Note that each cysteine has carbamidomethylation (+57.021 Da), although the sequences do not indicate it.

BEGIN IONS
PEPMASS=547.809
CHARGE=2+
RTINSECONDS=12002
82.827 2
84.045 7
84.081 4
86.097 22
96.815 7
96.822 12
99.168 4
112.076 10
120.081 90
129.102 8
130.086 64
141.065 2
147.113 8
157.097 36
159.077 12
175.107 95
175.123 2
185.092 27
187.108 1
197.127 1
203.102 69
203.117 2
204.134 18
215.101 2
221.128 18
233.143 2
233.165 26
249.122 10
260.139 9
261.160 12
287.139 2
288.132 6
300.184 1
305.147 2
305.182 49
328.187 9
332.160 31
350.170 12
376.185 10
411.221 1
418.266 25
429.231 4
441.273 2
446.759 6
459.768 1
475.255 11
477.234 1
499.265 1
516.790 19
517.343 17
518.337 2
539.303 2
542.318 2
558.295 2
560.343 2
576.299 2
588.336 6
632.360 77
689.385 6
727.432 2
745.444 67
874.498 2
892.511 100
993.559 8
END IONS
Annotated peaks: y8 = 892.511, a2 = 175.107, F immonium = 120.081, y6 = 632.360, b2 = 203.102, y7 = 745.444, y1-NH3 = 130.086, y3 = 305.182, b3-H2O = 332.160, b2-H2O = 185.092, FL-CO internal = 233.165, y4 = 418.266, L/I immonium = 86.097, y2 = 204.134, TF-CO internal = 221.128, FL internal = 261.160, TG internal = 159.077, b3 = 350.170, FLDV internal = 475.255, TF internal = 249.122, FLD internal = 376.185, LDV internal = 328.187, y1 = 147.113, y1-H2O = 129.102, y9 = 993.559, y8++ = 446.759, K-NH3 immonium = 84.081, DVIT internal = 429.231, TG-H2O internal = 141.065, DV internal = 215.101, y8-H2O = 874.498, y7-H2O = 727.432, LDVI internal = 441.273, TFLD internal = 477.234, y2-NH3 = 187.108
Matches: {"TTFLDVITGK": 0.99}
Molecular formula: C50H83N11O16
Intensity explained: 84%
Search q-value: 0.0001
Order not fixed by the main ion series: D5-V6

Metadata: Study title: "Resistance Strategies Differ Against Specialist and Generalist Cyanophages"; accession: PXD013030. The study examines how naturally resistant marine Synechococcus cyanobacteria resist infection by specialist and generalist cyanophages, and whether resistance acts outside the cell (blocking entry) or inside it (arrest during infection). Proteomics was run on cyanobacterial cultures infected with cyanophages, plus an uninfected culture. The sample: organism: Synechococcus; treatment: uninfected. The proteins were cleaved with trypsin. Instrument: Q Exactive (fragmentation by HCD).